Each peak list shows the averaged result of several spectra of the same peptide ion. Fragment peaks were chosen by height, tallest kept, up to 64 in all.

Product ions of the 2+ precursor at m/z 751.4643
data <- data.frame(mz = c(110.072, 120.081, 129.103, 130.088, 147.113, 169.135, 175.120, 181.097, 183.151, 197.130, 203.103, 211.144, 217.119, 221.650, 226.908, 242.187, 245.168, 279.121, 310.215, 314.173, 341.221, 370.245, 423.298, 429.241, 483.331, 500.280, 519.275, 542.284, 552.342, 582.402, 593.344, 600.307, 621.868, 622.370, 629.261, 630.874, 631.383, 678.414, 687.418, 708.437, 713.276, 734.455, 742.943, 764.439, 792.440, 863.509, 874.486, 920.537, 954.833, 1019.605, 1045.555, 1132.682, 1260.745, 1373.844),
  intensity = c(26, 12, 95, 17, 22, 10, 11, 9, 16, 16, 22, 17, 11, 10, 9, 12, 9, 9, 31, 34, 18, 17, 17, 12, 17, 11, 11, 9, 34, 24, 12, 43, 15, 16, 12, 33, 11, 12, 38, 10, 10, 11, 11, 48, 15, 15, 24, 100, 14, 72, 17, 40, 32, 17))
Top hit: KLQLVGVGYRAAVK (99%)
Mods: none
Elemental formula: C69H120N20O17
Theoretical neutral mass: 1500.9140 Da
Intensity explained: 54%
Organism: Escherichia coli
Order not fixed by the main ion series: G8-V13
Interpreted peaks: y(1) = 147.113, y(7) = 764.439, y(8) = 863.509, y(9) = 920.537, y(10) = 1019.605, y(11) = 1132.682, y(12) = 1260.745, y(12)++ = 630.874, y(13) = 1373.844, y(13)++ = 687.418, b(2) = 242.187, b(3) = 370.245, b(4) = 483.331, b(5) = 582.402, b(13)++ = 678.414, y(1)-H2O = 129.103, y(1)-NH3 = 130.088, p-NH3++ = 742.943, internal QLV = 341.221, y(12)++ isotope = 631.383

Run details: Origin (species): Escherichia coli. Fragmented using HCD.